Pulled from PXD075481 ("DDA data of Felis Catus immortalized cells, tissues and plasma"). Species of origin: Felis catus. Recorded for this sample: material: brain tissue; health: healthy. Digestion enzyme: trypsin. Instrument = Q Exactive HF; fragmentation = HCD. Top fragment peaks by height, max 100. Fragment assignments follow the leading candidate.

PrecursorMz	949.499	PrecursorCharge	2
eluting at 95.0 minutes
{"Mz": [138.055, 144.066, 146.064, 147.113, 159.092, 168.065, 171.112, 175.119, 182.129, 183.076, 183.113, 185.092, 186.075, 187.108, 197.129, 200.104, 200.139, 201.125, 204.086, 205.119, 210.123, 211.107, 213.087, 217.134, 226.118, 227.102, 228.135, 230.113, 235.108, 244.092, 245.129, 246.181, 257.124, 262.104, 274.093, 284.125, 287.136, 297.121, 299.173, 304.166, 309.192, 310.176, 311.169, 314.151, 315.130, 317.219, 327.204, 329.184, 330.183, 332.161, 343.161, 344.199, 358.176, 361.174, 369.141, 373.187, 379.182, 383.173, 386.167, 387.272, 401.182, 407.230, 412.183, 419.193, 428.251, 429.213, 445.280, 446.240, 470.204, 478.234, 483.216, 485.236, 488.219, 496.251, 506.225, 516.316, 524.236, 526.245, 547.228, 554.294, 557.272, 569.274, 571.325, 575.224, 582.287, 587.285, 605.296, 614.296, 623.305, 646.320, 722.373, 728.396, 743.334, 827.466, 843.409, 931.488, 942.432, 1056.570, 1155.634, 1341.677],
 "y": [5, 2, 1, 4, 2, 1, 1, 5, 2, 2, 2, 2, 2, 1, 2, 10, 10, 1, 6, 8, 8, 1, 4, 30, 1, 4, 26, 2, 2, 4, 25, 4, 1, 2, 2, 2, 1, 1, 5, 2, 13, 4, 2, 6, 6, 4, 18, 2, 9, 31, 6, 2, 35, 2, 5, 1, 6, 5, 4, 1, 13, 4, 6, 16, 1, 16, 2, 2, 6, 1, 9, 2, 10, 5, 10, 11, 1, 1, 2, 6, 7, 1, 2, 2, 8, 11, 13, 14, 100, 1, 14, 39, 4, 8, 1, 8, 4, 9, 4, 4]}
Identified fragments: 147.113 [y1]; 246.181 [y2]; 257.124 [AQG internal]; 284.125 [PDA internal]; 297.121 [QGE-H2O internal]; 299.173 [VAQ internal]; 311.169 [VTQ-H2O internal]; 315.130 [QGE internal]; 317.219 [y3]; 329.184 [VTQ internal]; 330.183 [a3]; 358.176 [b3]; 386.167 [AQGE internal]; 412.183 [b4-NH3]; 428.251 [y4-NH3]; 429.213 [b4]; 445.280 [y4]; 446.240 [FVAQ internal]; 483.216 [PDAQA internal]; 516.316 [y5]; 557.272 [b5]; 582.287 [PDAQAV internal]; 614.296 [b6]; 728.396 [y7]; 743.334 [b7]; 827.466 [y8]; 1056.570 [y10]; 1155.634 [y11]
Top candidate: (-17.03)-QFVAQGEVTQVPDAQAVK
Probability correct: 0.99
Bond coverage: 13 of 17 | Neutral mass: 1896.983 Da | Residues the ladder does not order: Q1-V3, T9-Q10, P12-D13